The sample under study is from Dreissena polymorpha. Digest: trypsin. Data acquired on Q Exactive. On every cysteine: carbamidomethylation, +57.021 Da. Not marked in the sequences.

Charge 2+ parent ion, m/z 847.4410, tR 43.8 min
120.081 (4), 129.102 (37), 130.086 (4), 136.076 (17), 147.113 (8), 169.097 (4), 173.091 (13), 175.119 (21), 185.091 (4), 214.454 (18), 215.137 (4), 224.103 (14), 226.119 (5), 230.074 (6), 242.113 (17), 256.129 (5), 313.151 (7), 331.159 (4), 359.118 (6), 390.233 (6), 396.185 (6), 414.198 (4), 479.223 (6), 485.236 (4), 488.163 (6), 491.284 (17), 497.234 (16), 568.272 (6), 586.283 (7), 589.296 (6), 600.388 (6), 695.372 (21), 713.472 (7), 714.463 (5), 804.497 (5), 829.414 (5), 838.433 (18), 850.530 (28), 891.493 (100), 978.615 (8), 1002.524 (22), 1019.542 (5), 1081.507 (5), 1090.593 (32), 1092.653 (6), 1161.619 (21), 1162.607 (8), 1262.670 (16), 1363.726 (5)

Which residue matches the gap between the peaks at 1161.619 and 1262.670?
Gap 101.051: threonine (T), residue mass 101.048.

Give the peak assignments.
147.113: y1, 390.233: y4, 491.284: y5, 695.372: y7, 891.493: y9, 1019.542: y10, 1090.593: y11, 1161.619: y12, 1262.670: y13, 1363.726: y14, 331.159: b4, 129.102: y1-H2O, 130.086: y1-NH3, 1002.524: y10-NH3, 242.113: b3-H2O, 313.151: b4-H2O, 414.198: b5-H2O, 586.283: b7-H2O, 838.433: prec-H2O++, 173.091: internal TA, 226.119: internal QP, 589.296: internal PVGFTS, 120.081: immonium F

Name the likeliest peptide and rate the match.
1. ASTATTAAQPVGFTSGVK (99%)

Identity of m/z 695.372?
The ion observed at m/z 695.372 is y7. It represents the last 7 residues (GFTSGVK), charge 1+.